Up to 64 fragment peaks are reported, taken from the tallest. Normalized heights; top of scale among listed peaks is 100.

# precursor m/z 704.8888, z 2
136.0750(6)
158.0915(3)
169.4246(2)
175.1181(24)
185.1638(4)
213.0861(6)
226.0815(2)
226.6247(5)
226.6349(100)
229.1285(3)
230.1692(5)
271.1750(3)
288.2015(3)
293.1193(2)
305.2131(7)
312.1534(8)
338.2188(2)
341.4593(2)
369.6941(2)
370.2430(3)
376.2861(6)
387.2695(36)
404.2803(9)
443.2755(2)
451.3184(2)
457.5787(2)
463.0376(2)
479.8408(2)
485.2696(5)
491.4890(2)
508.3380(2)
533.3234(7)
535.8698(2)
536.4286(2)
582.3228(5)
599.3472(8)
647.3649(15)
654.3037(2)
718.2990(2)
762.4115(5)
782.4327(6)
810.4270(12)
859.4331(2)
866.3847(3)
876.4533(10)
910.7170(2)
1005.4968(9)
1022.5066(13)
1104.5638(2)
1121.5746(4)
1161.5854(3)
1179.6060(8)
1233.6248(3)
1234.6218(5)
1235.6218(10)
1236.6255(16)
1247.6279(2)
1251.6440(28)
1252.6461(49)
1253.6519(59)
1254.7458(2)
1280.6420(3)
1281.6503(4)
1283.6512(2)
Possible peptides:
1. (+304.21)-VENYPDVIR, firm
Modifications: a TMTpro tag on the N-terminus | Chemical formula: C57[13C]7H102N14[15N]2O19 | Precursor error: -3.7 ppm | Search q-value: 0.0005 | From protein: Exportin-7 (Xpo7, Q9EPK7) | Position in protein: 349-357 | Order not fixed by the main ion series: P5-D6
Peak identities: 175.1181 is y1, 288.2015 is y2, 387.2695 is y3, 599.3472 is y5, 762.4115 is y6, 876.4533 is y7, 1005.4968 is y8, 404.2803 is b1, 533.3234 is b2, 647.3649 is b3, 810.4270 is b4, 1022.5066 is b6, 1121.5746 is b7, 158.0915 is y1-17, 271.1750 is y2-17, 370.2430 is y3-17, 485.2696 is y4-17, 582.3228 is y5-17, 859.4331 is y7-17, 376.2861 is a1, 782.4327 is a4, 312.1534 is PDV internal, 136.0750 is imm Y, 305.2131 is intact tag

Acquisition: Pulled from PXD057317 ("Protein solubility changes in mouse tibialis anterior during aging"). The sample material stems from Mus musculus. The sample: material: tibialis anterior muscle; fraction: 54. The enzyme used for digestion was trypsin. Setup: Orbitrap Exploris 480, HCD.